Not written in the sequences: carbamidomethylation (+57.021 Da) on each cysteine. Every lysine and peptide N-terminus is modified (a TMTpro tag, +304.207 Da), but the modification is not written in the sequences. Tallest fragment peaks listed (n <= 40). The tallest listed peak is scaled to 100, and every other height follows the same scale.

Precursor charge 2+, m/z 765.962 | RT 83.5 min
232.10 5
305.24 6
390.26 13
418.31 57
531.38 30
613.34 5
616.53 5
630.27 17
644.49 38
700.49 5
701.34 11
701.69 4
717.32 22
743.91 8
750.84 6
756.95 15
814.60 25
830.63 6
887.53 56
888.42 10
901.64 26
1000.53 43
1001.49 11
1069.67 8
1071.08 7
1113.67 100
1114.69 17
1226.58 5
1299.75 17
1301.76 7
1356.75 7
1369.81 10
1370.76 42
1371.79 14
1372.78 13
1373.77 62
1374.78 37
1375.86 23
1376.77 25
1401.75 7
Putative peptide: ILLGLSPATEGR, probability 0.99
PTMs: only the fixed ones; Formula: C62[13C]7H120N16[15N]2O20; Theoretical neutral mass: 1529.9102 Da; Matched intensity: 66%; Bonds covered: 9 of 11; Measured neutral mass: 1529.909 Da; Order not shown by the fragments: P7-A8, T9-E10
Fragment annotation:
y2 232.10
y6 630.27
y7 717.32
y8 830.63
y9 887.53
y10 1000.53
y11 1113.67
b1 418.31
b2 531.38
b3 644.49
b4 701.34
b5 814.60
b6 901.64
b8 1069.67
b10 1299.75
b11 1356.75
y6-NH3 613.34
a1 390.26
a3 616.53
p-H2O++ 756.95
y9 13C 888.42
y10 13C 1001.49
y11 13C 1114.69

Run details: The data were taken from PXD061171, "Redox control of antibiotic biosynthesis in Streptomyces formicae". Species: Streptomyces formicae. Conditions of this sample: material: whole-cell biomass; medium: SFM agar; time: 5 days growth. Protein digestion was performed with trypsin. Peptides were fragmented with CID and the spectra were recorded on Orbitrap Eclipse. Fragments were measured at unit resolution, so match them within 0.5 m/z.